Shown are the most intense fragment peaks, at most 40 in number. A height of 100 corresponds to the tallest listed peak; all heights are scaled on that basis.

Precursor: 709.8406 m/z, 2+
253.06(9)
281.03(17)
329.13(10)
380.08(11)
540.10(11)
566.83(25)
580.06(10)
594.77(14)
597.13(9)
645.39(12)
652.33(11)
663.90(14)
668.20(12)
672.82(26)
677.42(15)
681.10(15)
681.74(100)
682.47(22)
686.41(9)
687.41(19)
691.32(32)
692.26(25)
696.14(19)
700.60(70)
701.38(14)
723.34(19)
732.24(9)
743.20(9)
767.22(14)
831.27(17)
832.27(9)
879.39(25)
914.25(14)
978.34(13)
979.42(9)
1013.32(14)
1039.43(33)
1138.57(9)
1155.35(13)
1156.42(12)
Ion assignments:
y5: 652.33
y6 +A: 723.34
y8 +GV: 879.39
y9 +C(+57.02): 1039.43
y10 +V: 1138.57
b2 +C(+39.99)H: 281.03
b3 +V: 380.08
b4 +C(+57.02): 540.10
b5 +G: 597.13
b6 +V: 696.14
b7 +A: 767.22
b8 +F: 914.25
b9 +V: 1013.32
a2: 253.06
a6: 668.20
parent-H2O^2+: 700.60
Top hit: C(+39.99)HVC(+57.02)GVAFVMKK
Probability: 0.75
Alternatives: none of these, 0.25
Neutral mass: 1417.667 Da

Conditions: Acquired on Orbitrap Fusion ETD with CID. Expect fragment mass errors of up to 0.5 m/z. The peptides are synthetic standards.